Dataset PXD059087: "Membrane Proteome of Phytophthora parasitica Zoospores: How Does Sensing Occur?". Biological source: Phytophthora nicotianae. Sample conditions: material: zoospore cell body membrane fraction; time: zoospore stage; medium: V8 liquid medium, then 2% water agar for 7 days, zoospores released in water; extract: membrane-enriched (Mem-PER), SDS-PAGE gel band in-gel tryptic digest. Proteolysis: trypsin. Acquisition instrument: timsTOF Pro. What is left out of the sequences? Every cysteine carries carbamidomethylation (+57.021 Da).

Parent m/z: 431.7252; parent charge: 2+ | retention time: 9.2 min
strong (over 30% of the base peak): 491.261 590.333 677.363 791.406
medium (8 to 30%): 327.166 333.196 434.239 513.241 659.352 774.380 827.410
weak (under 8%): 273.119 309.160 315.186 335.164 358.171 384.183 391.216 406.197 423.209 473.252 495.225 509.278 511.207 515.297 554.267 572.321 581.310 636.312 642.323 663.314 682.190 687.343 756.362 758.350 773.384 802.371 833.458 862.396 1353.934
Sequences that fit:
1. ANSVGTWK (prob. 0.99)
Modifications: none | Formula: C38H59N11O12 | Share of listed intensity explained: 74% | Stretches of unproven order: W7-K8
Peaks accounted for:
677.363	y6
491.261	y4
791.406	y7
590.333	y5
774.380	y7-17
659.352	y6-18
434.239	y3
333.196	y2
473.252	y4-18
773.384	y7-18
572.321	y5-18
273.119	b3
358.171	internal NSVG
423.209	parent-17(2+)